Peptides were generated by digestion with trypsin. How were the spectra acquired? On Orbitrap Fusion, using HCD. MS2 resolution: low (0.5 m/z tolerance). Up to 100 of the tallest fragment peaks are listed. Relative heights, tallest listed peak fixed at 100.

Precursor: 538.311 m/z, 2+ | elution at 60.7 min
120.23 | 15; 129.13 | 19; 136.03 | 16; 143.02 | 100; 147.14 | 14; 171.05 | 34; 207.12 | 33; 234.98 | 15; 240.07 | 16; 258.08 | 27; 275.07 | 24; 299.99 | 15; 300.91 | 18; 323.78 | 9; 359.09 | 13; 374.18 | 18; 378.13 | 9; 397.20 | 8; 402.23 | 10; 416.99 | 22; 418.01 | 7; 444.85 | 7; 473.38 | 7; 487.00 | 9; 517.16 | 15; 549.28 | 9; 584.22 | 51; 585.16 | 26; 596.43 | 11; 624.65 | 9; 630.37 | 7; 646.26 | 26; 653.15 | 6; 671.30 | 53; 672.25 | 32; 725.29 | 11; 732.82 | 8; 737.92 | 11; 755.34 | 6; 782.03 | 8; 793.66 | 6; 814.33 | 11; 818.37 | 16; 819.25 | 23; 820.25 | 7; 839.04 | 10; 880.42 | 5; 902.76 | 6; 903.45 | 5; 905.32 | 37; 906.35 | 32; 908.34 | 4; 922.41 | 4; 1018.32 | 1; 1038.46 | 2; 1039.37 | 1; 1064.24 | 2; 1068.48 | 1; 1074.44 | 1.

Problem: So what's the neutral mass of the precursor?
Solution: Mass (neutral) 1074.607 Da, computed as (m/z − 1.00728) × 2.

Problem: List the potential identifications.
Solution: GLSFSPLVQK - 0.99

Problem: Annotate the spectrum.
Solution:
a2	143.02
y1	147.14
b2	171.05
b3-18	240.07
b3	258.08
y2	275.07
y3	374.18
y5	584.22
y5 iso1	585.16
y6	671.30
y7	818.37
y8	905.32

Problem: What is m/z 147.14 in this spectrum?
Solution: It is y1 at m/z 147.14: the last residue (K), charge 1+.